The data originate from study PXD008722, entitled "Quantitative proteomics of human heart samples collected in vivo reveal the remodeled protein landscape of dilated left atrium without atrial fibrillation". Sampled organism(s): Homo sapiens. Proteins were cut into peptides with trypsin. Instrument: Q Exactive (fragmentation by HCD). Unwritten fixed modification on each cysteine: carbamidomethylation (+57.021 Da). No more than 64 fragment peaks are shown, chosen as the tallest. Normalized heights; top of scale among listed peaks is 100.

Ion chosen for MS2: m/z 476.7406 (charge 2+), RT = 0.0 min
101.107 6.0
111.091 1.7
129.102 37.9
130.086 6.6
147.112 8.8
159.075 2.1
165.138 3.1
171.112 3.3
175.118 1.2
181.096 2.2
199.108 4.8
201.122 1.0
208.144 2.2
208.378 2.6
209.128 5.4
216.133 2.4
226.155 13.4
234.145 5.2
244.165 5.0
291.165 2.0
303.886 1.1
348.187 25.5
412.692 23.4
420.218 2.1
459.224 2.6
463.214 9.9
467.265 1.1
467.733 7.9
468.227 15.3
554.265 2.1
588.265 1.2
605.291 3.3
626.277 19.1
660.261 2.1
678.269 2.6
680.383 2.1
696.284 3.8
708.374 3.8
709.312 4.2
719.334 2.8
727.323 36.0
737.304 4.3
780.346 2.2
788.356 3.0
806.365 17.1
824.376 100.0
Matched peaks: 824.376 is y8, 129.102 is y1-18, 727.323 is y7, 348.187 is y4, 412.692 is y8(2+), 626.277 is y6, 806.365 is b8, 468.227 is parent-17(2+), 226.155 is b2, 463.214 is y5, 147.112 is y1, 467.733 is parent-18(2+), 130.086 is y1-17, 101.107 is a1, 209.128 is b2-17, 234.145 is y2, 199.108 is internal PT, 709.312 is y7-18, 171.112 is internal PT-28, 605.291 is b5, 788.356 is b8-18, 719.334 is b7, 216.133 is y2-18, 181.096 is internal PT-18, 208.144 is b2-18, 291.165 is y3, 588.265 is b5-17
Proposed peptide: KPTYDGGSK (near certain)
Mods: none | Formula: C41H65N11O15 | Calculated monoisotopic mass: 951.4662 Da | Matched intensity: 89% | Cleavages seen: 8 of 8 | From protein: Titin (TTN, Q8WZ42) | Protein positions: 23388-23396 | Species: Homo sapiens | Measured neutral mass: 951.467 Da | Residues the ladder does not order: none